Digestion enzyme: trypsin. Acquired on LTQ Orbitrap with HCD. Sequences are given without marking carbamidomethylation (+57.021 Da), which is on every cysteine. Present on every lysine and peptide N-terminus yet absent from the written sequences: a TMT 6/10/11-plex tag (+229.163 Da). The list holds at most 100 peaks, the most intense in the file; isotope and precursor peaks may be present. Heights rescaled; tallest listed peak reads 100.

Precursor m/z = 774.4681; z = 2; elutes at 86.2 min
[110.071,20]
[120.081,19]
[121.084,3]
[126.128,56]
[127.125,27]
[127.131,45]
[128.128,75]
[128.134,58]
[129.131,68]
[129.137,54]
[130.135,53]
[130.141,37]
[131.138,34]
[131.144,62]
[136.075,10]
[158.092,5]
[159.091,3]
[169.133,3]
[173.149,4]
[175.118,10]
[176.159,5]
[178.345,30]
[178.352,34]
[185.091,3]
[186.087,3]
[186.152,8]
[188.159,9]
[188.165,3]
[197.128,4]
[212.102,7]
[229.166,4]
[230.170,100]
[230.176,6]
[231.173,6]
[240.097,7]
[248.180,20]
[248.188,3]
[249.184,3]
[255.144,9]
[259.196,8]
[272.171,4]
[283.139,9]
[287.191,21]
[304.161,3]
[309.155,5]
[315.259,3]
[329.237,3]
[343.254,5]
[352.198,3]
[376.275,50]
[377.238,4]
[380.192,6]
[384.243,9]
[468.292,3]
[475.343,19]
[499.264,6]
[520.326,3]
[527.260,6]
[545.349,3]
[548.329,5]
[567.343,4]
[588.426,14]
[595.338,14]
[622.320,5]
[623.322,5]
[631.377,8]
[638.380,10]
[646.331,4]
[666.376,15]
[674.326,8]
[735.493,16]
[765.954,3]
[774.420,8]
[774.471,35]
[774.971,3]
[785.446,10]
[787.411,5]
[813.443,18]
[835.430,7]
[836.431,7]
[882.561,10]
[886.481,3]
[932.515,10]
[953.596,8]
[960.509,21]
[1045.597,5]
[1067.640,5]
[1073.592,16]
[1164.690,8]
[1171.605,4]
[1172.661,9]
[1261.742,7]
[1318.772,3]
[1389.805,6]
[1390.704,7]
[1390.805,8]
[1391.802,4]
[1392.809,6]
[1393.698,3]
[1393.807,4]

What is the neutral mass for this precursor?
Using (m/z − 1.00728) × 2, the mass is 1546.922 Da.

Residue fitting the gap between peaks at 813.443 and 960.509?
A gap of 147.066 fits phenylalanine (F), residue mass 147.068.

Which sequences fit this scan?
1) GPPNAFFLVK - confident

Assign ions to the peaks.
230.170,cleaved tag
128.128,reporter ion
129.131,reporter ion
131.144,reporter ion
128.134,reporter ion
126.128,reporter ion
129.137,reporter ion
130.135,reporter ion
376.275,y1
127.131,reporter ion
130.141,reporter ion
774.471,parent^2
131.138,reporter ion
127.125,reporter ion
287.191,b1
960.509,b7
120.081,immonium F
475.343,y2
813.443,b6
1073.592,b8
735.493,y4
666.376,b5
588.426,y3
595.338,b4
638.380,a5
785.446,a6
882.561,y5
932.515,a7
283.139,internal-PNA
384.243,b2
1172.661,b9
631.377,y9^2
1164.690,y8
953.596,y6
259.196,a1
674.326,internal-PPNAFF
1261.742,y9
231.173,cleaved tag 13C
380.192,internal-PPNA
527.260,internal-PPNAF
309.155,internal-PPN
1045.597,a8
1067.640,y7
567.343,a4
121.084,immonium F 13C
774.971,parent^2 13C
765.954,parent-NH3^2

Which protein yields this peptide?
Transcriptional enhancer factor TEF-5 (TEAD3, Q99594, Homo sapiens), residues 289 to 298 (shared; other genes: 2).

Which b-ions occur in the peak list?
b1, b2, b4, b5, b6, b7, b8 and b9.